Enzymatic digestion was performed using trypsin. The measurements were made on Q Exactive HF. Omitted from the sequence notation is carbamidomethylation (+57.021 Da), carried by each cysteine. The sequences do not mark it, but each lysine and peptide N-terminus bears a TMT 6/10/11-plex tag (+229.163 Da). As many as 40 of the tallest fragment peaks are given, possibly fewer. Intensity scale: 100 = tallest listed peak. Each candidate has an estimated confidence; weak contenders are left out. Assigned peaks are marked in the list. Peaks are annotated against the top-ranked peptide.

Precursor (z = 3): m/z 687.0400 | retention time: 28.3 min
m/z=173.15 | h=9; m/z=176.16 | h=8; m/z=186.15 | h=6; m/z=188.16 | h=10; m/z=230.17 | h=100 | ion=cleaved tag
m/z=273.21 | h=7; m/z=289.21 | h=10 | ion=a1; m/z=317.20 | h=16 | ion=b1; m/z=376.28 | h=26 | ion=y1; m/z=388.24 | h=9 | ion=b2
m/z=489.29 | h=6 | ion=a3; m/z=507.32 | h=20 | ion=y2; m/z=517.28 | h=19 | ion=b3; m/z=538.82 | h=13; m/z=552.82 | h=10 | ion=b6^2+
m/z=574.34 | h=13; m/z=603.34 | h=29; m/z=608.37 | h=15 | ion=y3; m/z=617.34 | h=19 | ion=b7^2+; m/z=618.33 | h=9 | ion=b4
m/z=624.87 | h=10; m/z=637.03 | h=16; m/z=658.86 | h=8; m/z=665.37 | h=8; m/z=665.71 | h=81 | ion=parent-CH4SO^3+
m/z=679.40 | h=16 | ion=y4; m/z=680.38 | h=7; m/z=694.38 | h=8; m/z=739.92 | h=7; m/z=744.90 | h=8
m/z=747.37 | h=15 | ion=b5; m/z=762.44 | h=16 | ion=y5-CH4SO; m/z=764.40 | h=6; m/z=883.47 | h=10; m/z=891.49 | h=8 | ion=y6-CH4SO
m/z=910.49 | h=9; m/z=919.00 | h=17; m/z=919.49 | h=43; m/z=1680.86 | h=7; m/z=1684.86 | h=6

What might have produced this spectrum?
1) SAETEKEM(ox)ATMK (99%)

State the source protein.
Myosin-2 (Myh2, G3UW82), residues 849 to 860; the same sequence is also encoded elsewhere (other genes: 3).

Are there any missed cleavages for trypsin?
No cut occurred after K6, so the count is 1.

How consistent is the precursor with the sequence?
The theoretical m/z is 687.0388, which gives an error of +1.7 ppm.